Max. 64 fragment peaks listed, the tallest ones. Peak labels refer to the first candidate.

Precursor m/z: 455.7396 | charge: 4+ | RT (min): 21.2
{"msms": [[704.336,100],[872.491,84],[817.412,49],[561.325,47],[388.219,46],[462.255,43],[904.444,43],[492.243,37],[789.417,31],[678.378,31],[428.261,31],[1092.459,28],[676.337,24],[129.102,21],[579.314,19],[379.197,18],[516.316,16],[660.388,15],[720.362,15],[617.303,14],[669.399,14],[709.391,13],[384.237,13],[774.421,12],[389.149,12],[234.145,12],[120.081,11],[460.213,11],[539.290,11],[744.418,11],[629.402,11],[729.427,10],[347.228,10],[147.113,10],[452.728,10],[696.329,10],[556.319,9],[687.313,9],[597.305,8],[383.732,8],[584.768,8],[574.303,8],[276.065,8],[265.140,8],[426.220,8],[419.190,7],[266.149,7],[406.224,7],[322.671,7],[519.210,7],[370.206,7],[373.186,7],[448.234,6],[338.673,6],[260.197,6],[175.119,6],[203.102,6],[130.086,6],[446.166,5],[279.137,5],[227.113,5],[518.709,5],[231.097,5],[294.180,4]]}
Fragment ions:
y1 147.11
y4 388.22
y5 516.32
y6 629.40
y7 744.42
y8 904.44
y8++ 452.73
y14++ 817.41
y15+++ 574.30
y1-H2O 129.10
y1-NH3 130.09
y4-H2O 370.21
internal-DRT 373.19
internal-LC(+57.02)D 389.15
internal-SDRT 460.21
imm. F 120.08
Suggested sequence: VSDRTPFLC(+57.02)DLKPSGK - confident
Modifications: carbamidomethylation on C9; Matched intensity: 26%; Backbone bonds with an ion: 8 of 15; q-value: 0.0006; Precursor neutral mass: 1818.929 Da; Residues whose order the peaks leave open: D3-L8, P13-G15

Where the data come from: Organism: Polytomella sp. SAG 198.80. Sample conditions: strain: SAG 198.80; material: cells; medium: HBP medium with butyrate (1 gC/L); time: exponential growth phase. Proteins were subjected to digestion with trypsin. For these measurements the instrument was Q Exactive HF.